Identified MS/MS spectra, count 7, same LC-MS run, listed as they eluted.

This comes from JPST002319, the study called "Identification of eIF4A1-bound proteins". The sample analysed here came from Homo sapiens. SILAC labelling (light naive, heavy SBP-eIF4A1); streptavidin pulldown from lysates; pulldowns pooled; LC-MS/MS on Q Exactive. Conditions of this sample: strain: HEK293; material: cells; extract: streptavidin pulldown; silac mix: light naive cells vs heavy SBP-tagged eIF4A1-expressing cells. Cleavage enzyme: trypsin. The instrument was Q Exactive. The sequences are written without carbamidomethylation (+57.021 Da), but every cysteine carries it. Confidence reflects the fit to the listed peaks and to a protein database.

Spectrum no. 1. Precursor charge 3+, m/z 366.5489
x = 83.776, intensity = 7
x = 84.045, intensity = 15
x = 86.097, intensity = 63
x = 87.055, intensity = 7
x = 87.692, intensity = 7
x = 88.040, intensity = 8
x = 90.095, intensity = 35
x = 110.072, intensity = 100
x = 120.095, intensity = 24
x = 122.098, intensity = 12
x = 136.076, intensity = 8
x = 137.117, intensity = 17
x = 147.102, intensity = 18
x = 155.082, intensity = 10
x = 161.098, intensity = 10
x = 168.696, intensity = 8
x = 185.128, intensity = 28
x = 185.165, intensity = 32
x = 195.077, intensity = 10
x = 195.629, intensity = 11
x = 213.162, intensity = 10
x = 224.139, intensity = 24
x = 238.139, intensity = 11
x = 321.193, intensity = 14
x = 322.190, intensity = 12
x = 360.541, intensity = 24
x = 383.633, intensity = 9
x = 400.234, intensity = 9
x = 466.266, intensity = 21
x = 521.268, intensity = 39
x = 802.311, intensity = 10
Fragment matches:
185.128 y1
466.266 y8^2
224.139 b2
321.193 b3
161.098 b3^2
400.234 b4-18
84.045 Imm-E-18
86.097 Imm-L/I
Best match: R(+10)GPPLR(+10)SER(+10)
Certainty: almost certain, 98%
Not ruled out: none in contention
Mods: a heavy SILAC label on R1, a heavy SILAC label on R6 and a heavy SILAC label on R9
Precursor error: +0.4 ppm
Cleavages seen: 4 of 8
From protein: Eukaryotic translation initiation factor 3 subunit A (EIF3A, Q14152)

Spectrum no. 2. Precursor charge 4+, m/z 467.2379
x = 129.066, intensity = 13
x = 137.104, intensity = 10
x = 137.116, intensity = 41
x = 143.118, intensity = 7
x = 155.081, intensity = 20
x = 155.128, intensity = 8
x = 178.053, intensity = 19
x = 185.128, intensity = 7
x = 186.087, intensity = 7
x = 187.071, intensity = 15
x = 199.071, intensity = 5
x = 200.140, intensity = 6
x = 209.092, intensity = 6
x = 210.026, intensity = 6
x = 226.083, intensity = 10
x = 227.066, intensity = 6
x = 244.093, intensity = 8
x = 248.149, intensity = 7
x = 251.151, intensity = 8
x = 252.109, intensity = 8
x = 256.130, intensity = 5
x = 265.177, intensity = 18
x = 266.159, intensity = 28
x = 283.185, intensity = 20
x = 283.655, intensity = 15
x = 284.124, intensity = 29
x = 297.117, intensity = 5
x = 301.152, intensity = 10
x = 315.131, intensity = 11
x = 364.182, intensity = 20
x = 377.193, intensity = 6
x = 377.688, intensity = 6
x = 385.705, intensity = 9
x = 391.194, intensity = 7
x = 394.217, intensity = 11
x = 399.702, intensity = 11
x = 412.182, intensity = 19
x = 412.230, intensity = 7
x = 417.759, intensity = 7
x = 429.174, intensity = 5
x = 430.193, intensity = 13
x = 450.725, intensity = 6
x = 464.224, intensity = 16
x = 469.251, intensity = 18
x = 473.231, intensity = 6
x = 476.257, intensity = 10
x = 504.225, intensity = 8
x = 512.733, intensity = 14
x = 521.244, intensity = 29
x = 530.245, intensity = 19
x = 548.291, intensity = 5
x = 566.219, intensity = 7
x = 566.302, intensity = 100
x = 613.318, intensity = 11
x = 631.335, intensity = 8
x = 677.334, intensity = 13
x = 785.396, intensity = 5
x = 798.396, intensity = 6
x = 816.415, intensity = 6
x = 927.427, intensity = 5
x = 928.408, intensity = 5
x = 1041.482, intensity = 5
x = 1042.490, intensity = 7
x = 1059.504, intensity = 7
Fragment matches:
155.128 y1
283.185 y2
412.230 y3
469.251 y4
566.302 y5
283.655 y5^2
631.335 b5
816.415 b7
473.231 b8^2
1059.504 b9
530.245 b9^2
137.116 y1-18
265.177 y2-18
266.159 y2-17
394.217 y3-18
548.291 y5-18
677.334 y6-17
227.066 b2-18
476.257 b4-18
613.318 b5-18
364.182 b6-18^2
798.396 b7-18
399.702 b7-18^2
927.427 b8-18
464.224 b8-18^2
1041.482 b9-18
521.244 b9-18^2
155.081 internal-PG
186.087 internal-NA
187.071 internal-GE
226.083 internal-EN-18
244.093 internal-EN
251.151 internal-IH
252.109 internal-HN
284.124 internal-PGE
315.131 internal-NAE
412.182 internal-QPGE
429.174 internal-NAEN
Best match: EDK(+8)IHNAENIQPGEQK(+8)
Certainty: almost certain, 99%
Not ruled out: none in contention
Mods: a heavy SILAC label on K3 and a heavy SILAC label on K16
Precursor error: -1.3 ppm
Cleavages seen: 9 of 15
From protein: Eukaryotic translation initiation factor 4 gamma 1 (EIF4G1, Q04637)

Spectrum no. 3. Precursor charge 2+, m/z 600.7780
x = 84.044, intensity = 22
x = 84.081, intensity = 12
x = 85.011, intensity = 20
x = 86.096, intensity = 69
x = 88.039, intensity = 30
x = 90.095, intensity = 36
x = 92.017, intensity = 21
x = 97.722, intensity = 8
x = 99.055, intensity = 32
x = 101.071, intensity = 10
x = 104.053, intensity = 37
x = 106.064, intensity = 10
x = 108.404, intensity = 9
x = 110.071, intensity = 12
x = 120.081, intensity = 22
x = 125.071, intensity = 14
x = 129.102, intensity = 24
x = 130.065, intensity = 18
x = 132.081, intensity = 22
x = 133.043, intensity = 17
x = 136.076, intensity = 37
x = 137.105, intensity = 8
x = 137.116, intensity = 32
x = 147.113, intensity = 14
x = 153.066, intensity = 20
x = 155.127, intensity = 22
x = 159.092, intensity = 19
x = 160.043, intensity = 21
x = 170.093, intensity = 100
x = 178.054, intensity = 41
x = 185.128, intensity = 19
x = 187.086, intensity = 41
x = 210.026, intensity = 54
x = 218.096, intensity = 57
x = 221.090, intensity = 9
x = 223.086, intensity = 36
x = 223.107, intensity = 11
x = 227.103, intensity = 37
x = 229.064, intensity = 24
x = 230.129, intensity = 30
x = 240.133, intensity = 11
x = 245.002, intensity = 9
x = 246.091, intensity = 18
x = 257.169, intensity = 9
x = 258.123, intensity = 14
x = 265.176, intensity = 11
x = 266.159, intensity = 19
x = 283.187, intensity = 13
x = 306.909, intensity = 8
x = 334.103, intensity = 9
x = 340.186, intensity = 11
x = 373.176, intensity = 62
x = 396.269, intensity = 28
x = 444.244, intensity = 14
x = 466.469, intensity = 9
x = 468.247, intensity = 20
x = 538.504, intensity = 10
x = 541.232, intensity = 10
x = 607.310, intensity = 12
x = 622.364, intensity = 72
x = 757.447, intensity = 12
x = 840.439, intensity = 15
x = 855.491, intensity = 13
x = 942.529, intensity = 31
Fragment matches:
155.127 y1
283.187 y2
396.269 y3
622.364 y5
840.439 y7
246.091 b2
137.116 y1-18
265.176 y2-18
266.159 y2-17
229.064 b2-17
218.096 a2
340.186 internal-PEL
468.247 internal-PELQ
84.044 Imm-E-18
86.096 Imm-L/I
88.039 Imm-D
101.071 Imm-Q
104.053 Imm-M
Best match: NMDSMPELQK(+8)
Certainty: almost certain, 99%
Not ruled out: none in contention
Mods: a heavy SILAC label on K10
Precursor error: +0.7 ppm
Cleavages seen: 6 of 9
From protein: Regulator of nonsense transcripts 1 (UPF1, Q92900)

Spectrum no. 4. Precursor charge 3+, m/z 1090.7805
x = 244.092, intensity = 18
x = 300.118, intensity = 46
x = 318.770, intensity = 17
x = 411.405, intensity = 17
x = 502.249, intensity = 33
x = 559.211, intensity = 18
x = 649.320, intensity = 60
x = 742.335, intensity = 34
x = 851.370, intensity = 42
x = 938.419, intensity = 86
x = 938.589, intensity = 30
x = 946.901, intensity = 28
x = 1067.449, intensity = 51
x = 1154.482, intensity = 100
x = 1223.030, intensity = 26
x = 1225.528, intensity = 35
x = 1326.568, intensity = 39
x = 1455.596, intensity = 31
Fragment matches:
502.249 y4
649.320 y5
851.370 y7
1067.449 y9
1154.482 y10
1225.528 y11
1326.568 y12
1455.596 y13
300.118 b3
742.335 b7
244.092 internal-DQ
559.211 internal-NEEW
Best match: SPDLSNQNSDQANEEWETASESSDFTSER(+10)
Certainty: highly likely, 90%
Not ruled out: none in contention
Mods: a heavy SILAC label on R29
Precursor error: -5.6 ppm
Cleavages seen: 10 of 28
From protein: Protein PRRC2A (PRRC2A, P48634)

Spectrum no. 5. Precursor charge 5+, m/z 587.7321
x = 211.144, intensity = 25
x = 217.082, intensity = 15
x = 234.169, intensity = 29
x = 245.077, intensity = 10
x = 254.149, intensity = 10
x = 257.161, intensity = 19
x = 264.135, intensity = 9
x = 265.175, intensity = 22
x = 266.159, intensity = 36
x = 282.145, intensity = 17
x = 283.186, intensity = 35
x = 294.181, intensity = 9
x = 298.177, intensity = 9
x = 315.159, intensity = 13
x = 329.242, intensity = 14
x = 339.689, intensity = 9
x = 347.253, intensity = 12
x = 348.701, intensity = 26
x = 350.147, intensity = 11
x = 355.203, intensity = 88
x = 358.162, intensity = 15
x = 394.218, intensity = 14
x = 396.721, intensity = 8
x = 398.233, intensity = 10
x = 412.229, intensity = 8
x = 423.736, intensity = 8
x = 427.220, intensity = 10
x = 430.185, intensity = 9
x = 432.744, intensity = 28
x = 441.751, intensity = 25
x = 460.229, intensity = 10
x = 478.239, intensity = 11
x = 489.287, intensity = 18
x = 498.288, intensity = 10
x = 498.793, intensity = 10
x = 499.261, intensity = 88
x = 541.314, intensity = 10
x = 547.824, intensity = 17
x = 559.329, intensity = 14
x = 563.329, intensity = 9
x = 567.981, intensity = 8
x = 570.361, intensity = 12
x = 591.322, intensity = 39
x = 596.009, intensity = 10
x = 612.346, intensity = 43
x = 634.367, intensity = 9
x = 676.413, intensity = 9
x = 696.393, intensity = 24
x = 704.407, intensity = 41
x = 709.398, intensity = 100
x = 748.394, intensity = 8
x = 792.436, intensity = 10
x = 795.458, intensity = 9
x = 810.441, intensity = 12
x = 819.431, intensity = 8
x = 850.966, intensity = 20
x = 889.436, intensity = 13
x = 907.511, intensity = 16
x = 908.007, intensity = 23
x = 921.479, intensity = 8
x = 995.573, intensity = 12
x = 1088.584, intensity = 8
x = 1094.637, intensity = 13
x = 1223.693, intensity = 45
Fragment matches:
283.186 y2
412.229 y3
499.261 y4
612.346 y5
709.398 y6
355.203 y6^2
810.441 y7
234.169 b2
347.253 b3
559.329 b5
696.393 b6
348.701 b6^2
795.458 b7
398.233 b7^2
441.751 b8^2
995.573 b9
498.288 b9^2
1094.637 b10
547.824 b10^2
1223.693 b11
850.966 b15^2
907.511 b16^2
265.175 y2-18
266.159 y2-17
394.218 y3-18
792.436 y7-18
396.721 y7-18^2
329.242 b3-18
541.314 b5-18
339.689 b6-18^2
432.744 b8-18^2
489.287 b9-18^2
211.144 internal-PL
217.082 internal-SE
245.077 internal-DE
298.177 internal-PIS
350.147 internal-PDH
358.162 internal-DEI
427.220 internal-PISE
478.239 internal-EPK(+8)D
591.322 internal-PK(+8)DEI
704.407 internal-PK(+8)DEIL
498.793 b9^2+i
908.007 b16^2+i
Best match: K(+8)PLPDHVSIVEPK(+8)DEILPTTPISEQK(+8)
Certainty: almost certain, 99%
Not ruled out: none in contention
Mods: a heavy SILAC label on K1, a heavy SILAC label on K13 and a heavy SILAC label on K26
Precursor error: +2.2 ppm
Cleavages seen: 17 of 25
From protein: Small ribosomal subunit protein uS3 (RPS3, P23396)

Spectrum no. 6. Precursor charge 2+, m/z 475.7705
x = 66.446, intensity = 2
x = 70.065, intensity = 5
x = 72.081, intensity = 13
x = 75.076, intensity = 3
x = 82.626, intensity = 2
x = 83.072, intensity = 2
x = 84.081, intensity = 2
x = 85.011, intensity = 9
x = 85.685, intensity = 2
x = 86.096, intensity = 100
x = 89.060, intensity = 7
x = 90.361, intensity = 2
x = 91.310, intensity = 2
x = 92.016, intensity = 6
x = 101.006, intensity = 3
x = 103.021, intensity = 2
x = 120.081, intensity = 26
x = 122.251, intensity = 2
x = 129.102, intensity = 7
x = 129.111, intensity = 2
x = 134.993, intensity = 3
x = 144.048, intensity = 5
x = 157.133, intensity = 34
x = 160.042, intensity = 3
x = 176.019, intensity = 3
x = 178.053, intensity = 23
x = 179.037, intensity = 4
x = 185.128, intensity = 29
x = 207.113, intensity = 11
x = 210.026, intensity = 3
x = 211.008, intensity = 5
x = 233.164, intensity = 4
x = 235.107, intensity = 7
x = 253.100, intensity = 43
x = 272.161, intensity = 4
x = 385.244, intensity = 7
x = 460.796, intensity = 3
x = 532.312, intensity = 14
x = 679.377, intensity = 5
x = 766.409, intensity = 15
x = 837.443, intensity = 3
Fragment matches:
385.244 y3
532.312 y4
837.443 y7
185.128 b2
272.161 b3
679.377 b6
766.409 b7
157.133 a2
207.113 internal-SF-28
235.107 internal-SF
86.096 Imm-L/I
120.081 Imm-F
Best match: LASFFLSR(+10)
Certainty: almost certain, 99%
Not ruled out: none in contention
Mods: a heavy SILAC label on R8
Precursor error: +0.4 ppm
Cleavages seen: 7 of 7
From protein: Proline-, glutamic acid- and leucine-rich protein 1 (PELP1, Q8IZL8)

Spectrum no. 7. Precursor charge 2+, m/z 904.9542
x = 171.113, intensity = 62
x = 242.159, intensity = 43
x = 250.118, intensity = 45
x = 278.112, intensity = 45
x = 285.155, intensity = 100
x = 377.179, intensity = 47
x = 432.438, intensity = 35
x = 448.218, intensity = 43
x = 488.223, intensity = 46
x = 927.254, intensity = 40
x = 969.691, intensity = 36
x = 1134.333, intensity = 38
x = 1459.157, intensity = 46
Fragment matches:
242.159 y2
488.223 y4
171.113 b2
285.155 b3
448.218 b4
250.118 internal-NY-28
278.112 internal-NY
377.179 internal-VNY
Best match: AVNYVGAGTVEFIMDSK(+8)
Certainty: highly likely, 85%
Not ruled out: another sequence or form, less likely, 15%
Mods: a heavy SILAC label on K17
Precursor error: +1.8 ppm
Cleavages seen: 5 of 16
From protein: Methylcrotonoyl-CoA carboxylase subunit alpha, mitochondrial (MCCC1, Q96RQ3)